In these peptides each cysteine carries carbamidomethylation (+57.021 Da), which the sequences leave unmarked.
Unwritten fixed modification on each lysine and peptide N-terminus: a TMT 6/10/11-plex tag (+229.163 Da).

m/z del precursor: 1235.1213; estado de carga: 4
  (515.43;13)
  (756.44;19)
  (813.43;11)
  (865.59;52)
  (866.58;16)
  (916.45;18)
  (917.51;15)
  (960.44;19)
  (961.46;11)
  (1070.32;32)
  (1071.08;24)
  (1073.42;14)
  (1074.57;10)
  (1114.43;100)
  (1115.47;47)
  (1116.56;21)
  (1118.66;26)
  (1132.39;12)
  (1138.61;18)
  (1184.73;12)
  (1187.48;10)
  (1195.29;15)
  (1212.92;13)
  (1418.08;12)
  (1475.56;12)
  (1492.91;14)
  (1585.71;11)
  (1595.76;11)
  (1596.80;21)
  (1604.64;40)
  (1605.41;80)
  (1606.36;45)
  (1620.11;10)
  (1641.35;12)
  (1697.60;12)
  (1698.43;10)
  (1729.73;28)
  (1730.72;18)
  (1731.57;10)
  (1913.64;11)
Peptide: GLDLQGFLNDLENAPEFSIFVLHACAHNPTGTDPTPEQWK
How sure: 0.90
Calculated monoisotopic mass: 4936.4536 Da | Precursor mass error: +0.5 ppm | Explained intensity: 62% | Backbone bonds with an ion: 16 of 39 | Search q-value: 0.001 | Precursor neutral mass: 4936.456 Da
Marked peaks: [(515.43, "b3+"), (756.44, "b5+"), (813.43, "b6+"), (865.59, "b14++"), (916.45, "y5+"), (960.44, "b7+"), (961.46, "b7+ M+1"), (1070.32, "y26+++"), (1073.42, "b8+"), (1074.57, "b8+ M+1"), (1114.43, "y7+"), (1115.47, "y7+ M+1"), (1138.61, "y18++"), (1187.48, "b9+"), (1195.29, "y19++"), (1212.92, "y30+++"), (1418.08, "y23++"), (1585.71, "y12+"), (1595.76, "y26-H2O++"), (1604.64, "y26++"), (1620.11, "b27++"), (1697.60, "y28++"), (1729.73, "b14+"), (1730.72, "b14+ M+1")]

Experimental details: Source species: Mus musculus. Conditions of this sample: method: TMT labelled, phosphopeptide enrichment, LC-MS/MS. Enzyme: trypsin. Fragmentation was carried out by CID. Low-resolution MS/MS; allow 0.5 m/z on fragment masses.